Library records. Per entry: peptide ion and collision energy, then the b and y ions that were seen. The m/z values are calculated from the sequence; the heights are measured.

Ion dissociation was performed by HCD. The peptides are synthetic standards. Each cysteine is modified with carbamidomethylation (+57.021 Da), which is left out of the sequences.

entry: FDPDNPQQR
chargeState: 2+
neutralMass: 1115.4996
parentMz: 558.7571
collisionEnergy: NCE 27
ms2:
  175.119: 1  # y1
  263.103: 8  # b2
  303.178: 1  # y2
  427.709: 100  # y7(2+)
  485.223: 4  # y8(2+)
  528.289: 13  # y4
  589.225: 1  # b5
  642.332: 9  # y5
  757.359: 5  # y6
  854.411: 18  # y7
  969.438: 1  # y8

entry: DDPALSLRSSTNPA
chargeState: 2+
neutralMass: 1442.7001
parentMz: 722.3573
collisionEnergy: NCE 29
ms2:
  187.108: 100  # y2
  231.061: 3  # b2
  301.151: 6  # y3
  328.114: 11  # b3
  399.151: 19  # b4
  512.235: 9  # b5
  599.267: 2  # b6
  607.330: 13  # y12(2+)
  732.363: 6  # y7
  845.448: 7  # y8
  868.452: 3  # b8
  932.480: 27  # y9
  955.484: 1  # b9
  1042.516: 2  # b10
  1045.564: 12  # y10
  1116.601: 4  # y11
  1143.564: 5  # b11
  1213.654: 3  # y12
  1257.607: 25  # b12

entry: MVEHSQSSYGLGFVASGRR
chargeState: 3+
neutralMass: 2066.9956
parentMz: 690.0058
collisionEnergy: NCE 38
ms2:
  175.119: 37  # y1
  231.116: 20  # b2
  273.659: 2  # y5(2+)
  323.193: 4  # y6(2+)
  360.159: 2  # b3
  396.727: 2  # y7(2+)
  425.238: 7  # y8(2+)
  475.274: 8  # y4
  481.780: 2  # y9(2+)
  497.218: 6  # b4
  510.291: 5  # y10(2+)
  546.311: 12  # y5
  584.250: 6  # b5
  591.823: 7  # y11(2+)
  635.339: 12  # y12(2+)
  645.379: 7  # y6
  678.855: 26  # y13(2+)
  712.308: 3  # b6
  742.884: 25  # y14(2+)
  786.400: 100  # y15(2+)
  849.469: 6  # y8
  854.929: 21  # y16(2+)
  919.451: 17  # y17(2+)
  1019.574: 5  # y10
  1106.457: 7  # b10

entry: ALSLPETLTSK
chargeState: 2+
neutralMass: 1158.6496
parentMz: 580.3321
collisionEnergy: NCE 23
ms2:
  147.113: 7  # y1
  185.128: 27  # b2
  234.145: 2  # y2
  272.160: 19  # b3
  335.193: 8  # y3
  385.245: 7  # b4
  388.213: 12  # y7(2+)
  444.755: 2  # y8(2+)
  448.277: 2  # y4
  488.271: 9  # y9(2+)
  544.814: 3  # y10(2+)
  775.420: 100  # y7
  825.472: 3  # b8
  888.504: 12  # y8
  975.536: 69  # y9

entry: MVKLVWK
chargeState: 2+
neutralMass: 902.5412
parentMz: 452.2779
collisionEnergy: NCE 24
ms2:
  147.113: 19  # y1
  231.116: 32  # b2
  333.192: 17  # y2
  337.223: 20  # y5(2+)
  359.211: 3  # b3
  379.225: 1  # b6(2+)
  386.758: 15  # y6(2+)
  432.261: 11  # y3
  472.295: 8  # b4
  545.345: 28  # y4
  571.364: 11  # b5
  673.440: 100  # y5
  757.443: 10  # b6
  772.508: 31  # y6

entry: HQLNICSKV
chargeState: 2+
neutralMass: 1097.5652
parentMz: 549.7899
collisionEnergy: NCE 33
ms2:
  118.086: 4  # y1
  246.181: 40  # y2
  247.126: 4  # y4(2+)
  266.125: 95  # b2
  303.668: 5  # y5(2+)
  333.213: 26  # y3
  379.209: 22  # b3
  491.250: 4  # b8(2+)
  493.252: 100  # b4
  606.336: 90  # b5
  720.371: 21  # y6
  766.366: 46  # b6
  833.455: 62  # y7
  853.398: 40  # b7
  961.514: 35  # y8
  981.493: 3  # b8

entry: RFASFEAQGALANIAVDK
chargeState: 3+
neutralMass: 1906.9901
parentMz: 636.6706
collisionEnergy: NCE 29
ms2:
  147.113: 6  # y1
  262.140: 23  # y2
  361.208: 16  # y3
  369.682: 21  # b6(2+)
  375.214: 6  # b3
  405.201: 28  # b7(2+)
  422.250: 8  # y8(2+)
  432.245: 25  # y4
  462.246: 13  # b4
  469.230: 10  # b8(2+)
  486.280: 1  # y10(2+)
  497.741: 74  # b9(2+)
  533.259: 20  # b10(2+)
  545.329: 10  # y5
  550.309: 5  # y11(2+)
  585.828: 2  # y12(2+)
  589.801: 5  # b11(2+)
  609.314: 34  # b5
  625.320: 5  # b12(2+)
  659.372: 40  # y6
  682.341: 3  # b13(2+)
  730.409: 84  # y7
  738.357: 100  # b6
  738.883: 7  # b14(2+)
  809.394: 48  # b7
  843.493: 60  # y8
  914.531: 20  # y9
  937.453: 17  # b8
  971.552: 71  # y10
  994.474: 17  # b9
  1065.511: 31  # b10
  1099.611: 7  # y11
  1170.648: 2  # y12
  1178.595: 2  # b11
  1249.632: 1  # b12
  1363.675: 2  # b13

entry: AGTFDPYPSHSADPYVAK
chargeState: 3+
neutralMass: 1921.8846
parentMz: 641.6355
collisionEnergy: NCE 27
ms2:
  129.066: 2  # b2
  147.113: 2  # y1
  218.150: 6  # y2
  230.114: 12  # b3
  317.218: 2  # y3
  492.209: 6  # b5
  494.248: 5  # y9(2+)
  537.764: 2  # y10(2+)
  577.334: 25  # y5
  586.291: 51  # y11(2+)
  667.822: 12  # y12(2+)
  692.361: 2  # y6
  716.349: 100  # y13(2+)
  763.398: 3  # y7
  773.862: 42  # y14(2+)
  847.396: 22  # y15(2+)
  850.430: 7  # y8
  897.920: 4  # y16(2+)
  926.431: 4  # y17(2+)
  1074.521: 2  # y10
  1171.574: 14  # y11

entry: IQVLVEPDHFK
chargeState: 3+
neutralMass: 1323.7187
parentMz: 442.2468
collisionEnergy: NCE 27
ms2:
  147.113: 3  # y1
  216.124: 1  # y3(2+)
  242.150: 54  # b2
  294.181: 9  # y2
  322.164: 36  # y5(2+)
  341.218: 39  # b3
  386.685: 1  # y6(2+)
  431.240: 22  # y3
  436.219: 9  # y7(2+)
  454.302: 23  # b4
  492.761: 11  # y8(2+)
  542.295: 8  # y9(2+)
  546.267: 8  # y4
  553.371: 9  # b5
  606.325: 2  # y10(2+)
  643.320: 100  # y5
  772.362: 32  # y6
  871.431: 39  # y7
  984.515: 13  # y8